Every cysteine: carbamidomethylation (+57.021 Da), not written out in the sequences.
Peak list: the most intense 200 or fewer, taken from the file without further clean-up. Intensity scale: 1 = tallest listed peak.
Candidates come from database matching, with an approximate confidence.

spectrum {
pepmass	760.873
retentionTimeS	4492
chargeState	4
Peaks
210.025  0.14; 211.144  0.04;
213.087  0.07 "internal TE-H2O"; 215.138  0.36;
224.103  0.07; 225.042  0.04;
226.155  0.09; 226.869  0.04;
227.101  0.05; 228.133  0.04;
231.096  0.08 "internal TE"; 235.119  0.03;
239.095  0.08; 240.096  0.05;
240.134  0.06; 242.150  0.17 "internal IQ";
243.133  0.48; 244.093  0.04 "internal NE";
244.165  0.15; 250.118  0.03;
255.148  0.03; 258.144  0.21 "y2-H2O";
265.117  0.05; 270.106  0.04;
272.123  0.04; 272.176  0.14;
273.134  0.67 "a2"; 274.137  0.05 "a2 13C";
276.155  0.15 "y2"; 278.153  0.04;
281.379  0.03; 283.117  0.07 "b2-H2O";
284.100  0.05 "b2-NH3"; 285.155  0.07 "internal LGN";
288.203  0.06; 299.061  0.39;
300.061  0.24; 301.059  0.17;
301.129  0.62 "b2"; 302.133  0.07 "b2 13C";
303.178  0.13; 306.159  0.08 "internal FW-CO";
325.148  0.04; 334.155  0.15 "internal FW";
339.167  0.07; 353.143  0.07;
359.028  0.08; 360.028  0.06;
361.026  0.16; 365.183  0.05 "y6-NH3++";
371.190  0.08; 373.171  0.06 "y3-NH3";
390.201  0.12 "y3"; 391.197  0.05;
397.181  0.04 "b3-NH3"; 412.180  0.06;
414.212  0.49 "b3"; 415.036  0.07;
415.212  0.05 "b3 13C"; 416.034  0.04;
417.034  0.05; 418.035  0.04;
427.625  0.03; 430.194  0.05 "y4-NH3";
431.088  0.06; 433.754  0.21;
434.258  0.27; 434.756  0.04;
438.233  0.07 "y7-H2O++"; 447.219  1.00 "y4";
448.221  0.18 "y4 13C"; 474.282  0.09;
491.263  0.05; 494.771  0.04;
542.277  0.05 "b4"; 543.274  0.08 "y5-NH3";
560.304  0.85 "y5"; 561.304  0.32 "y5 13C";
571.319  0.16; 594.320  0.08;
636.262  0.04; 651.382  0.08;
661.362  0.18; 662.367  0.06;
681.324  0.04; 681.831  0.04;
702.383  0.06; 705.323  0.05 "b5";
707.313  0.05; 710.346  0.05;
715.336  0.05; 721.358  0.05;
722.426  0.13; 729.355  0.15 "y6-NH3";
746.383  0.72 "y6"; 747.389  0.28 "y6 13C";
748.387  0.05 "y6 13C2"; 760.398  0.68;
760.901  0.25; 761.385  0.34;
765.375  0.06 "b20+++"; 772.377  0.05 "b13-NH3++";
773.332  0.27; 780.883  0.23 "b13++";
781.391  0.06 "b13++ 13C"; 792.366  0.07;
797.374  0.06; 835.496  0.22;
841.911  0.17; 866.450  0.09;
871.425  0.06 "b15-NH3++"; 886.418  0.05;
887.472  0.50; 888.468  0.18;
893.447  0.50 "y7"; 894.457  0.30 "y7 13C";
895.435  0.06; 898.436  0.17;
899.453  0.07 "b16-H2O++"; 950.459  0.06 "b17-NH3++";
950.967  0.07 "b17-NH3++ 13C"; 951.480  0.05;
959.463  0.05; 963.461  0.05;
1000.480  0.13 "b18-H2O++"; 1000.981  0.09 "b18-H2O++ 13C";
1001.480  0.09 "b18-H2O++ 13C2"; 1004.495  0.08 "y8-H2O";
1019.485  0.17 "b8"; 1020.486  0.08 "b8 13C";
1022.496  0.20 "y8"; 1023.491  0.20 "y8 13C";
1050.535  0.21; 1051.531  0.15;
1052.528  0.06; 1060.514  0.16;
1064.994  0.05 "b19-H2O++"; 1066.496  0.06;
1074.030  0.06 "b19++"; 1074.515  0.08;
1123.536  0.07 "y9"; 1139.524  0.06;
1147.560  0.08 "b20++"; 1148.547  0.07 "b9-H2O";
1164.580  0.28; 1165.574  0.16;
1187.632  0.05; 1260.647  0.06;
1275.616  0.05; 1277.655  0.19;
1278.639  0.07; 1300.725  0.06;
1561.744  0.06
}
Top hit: NWIQYKEGFGHLSPTGTTEFWLGNEK selected as M+1 (fairly confident, 90%)
Modified residues: none
Elemental formula: C141H199N35O41
Calculated mass: 3038.4563 Da
Source protein: Fibrinogen gamma chain (FGG, P02679)
Location: 233-258

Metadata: The sample derives from Homo sapiens. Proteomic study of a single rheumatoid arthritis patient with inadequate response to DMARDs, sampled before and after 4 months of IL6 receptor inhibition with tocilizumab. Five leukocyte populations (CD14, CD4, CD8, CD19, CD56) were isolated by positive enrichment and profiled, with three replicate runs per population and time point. Sample conditions: clinical group: rheumatoid arthritis; material: CD8+ T cells; method: LC-MS/MS Q Exactive. Digestion was done with trypsin. Fragmentation was carried out by HCD.